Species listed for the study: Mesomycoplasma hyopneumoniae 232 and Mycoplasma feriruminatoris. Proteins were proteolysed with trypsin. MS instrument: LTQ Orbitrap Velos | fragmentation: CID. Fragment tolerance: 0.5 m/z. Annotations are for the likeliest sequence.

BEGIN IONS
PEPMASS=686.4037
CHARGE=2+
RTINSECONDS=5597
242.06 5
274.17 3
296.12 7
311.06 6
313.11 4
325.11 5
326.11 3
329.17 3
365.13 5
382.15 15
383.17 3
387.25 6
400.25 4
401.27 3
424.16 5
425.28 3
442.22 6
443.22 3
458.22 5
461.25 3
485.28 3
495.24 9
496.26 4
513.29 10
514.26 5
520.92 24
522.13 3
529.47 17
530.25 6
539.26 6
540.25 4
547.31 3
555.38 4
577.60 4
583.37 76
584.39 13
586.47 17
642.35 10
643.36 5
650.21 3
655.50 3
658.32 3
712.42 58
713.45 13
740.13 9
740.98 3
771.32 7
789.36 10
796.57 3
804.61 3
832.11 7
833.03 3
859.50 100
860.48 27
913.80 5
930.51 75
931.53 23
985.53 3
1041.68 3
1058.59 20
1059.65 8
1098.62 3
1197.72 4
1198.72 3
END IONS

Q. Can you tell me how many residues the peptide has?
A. Its length is 12 residues.

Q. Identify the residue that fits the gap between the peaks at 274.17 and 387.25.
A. Between the peaks lies a gap of 113.08, matching leucine or isoleucine (L/I), for which the residue mass is 113.08.

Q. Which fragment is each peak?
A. 274.17 (y2 +VR) | 387.25 (y3 +L) | 583.37 (y5 +PV) | 712.42 (y6 +E) | 859.50 (y7 +F) | 930.51 (y8 +A) | 1058.59 (y9 +Q) | 586.47 (y10^2 +I) | 442.22 (b4) | 513.29 (b5 +A) | 789.36 (b7 +FE) | 985.53 (b9 +PV) | 1098.62 (b10 +L) | 1197.72 (b11 +V) | 520.92 (y9-H2O^2) | 296.12 (b3-H2O) | 424.16 (b4-H2O) | 495.24 (b5-H2O) | 642.35 (b6-H2O) | 771.32 (b7-H2O) | 485.28 (a5) | 584.39 (y5 iso1) | 713.45 (y6 iso1) | 860.48 (y7 iso1) | 931.53 (y8 iso1) | 1059.65 (y9 iso1) | 1198.72 (b11 iso1)

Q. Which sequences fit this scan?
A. LSIQAFEPVLVR (very high, 99%)

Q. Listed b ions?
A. b4, b5, b7, b9, b10 and b11.